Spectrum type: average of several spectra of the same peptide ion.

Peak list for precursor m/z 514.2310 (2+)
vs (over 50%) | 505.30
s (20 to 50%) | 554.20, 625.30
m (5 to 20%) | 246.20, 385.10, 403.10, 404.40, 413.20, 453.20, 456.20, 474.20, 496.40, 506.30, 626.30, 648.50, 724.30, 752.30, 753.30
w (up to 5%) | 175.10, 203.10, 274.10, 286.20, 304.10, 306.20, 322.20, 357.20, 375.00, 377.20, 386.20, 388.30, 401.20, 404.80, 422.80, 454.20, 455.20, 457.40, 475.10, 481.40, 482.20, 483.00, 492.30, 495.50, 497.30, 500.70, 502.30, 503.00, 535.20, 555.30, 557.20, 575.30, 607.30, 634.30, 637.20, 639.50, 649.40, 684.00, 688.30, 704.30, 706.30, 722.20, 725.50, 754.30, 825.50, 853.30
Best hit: SDTVATM(+15.99)MR
Conf.: low
Not ruled out: SDTVATMM(+15.99)R - low
Positional isomers that this scan does not fully resolve.
Source protein: SH3 and multiple ankyrin repeat domains protein 2 (Shank2, Q9QX74)
Location: 564-572
Taxon: Rattus norvegicus
Ion assignments (first sequence): 286.20 (b3-H2O) | 304.10 (b3) | 306.20 (y2) | 385.10 (b4-H2O) | 386.20 (b4-H2O M+1) | 403.10 (b4) | 404.40 (y7-H2O^2) | 413.20 (y7^2) | 453.20 (y3) | 454.20 (y3 M+1) | 456.20 (b5-H2O) | 457.40 (b5-H2O M+1) | 474.20 (b5) | 475.10 (b5 M+1) | 505.30 (prec-H2O^2) | 554.20 (y4) | 555.30 (y4 M+1) | 575.30 (b6) | 625.30 (y5) | 626.30 (y5 M+1) | 722.20 (b7) | 724.30 (y6)

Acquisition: Species sampled: Rattus norvegicus. Fragmentation was carried out by CID. Fragment tolerance: 0.5 m/z.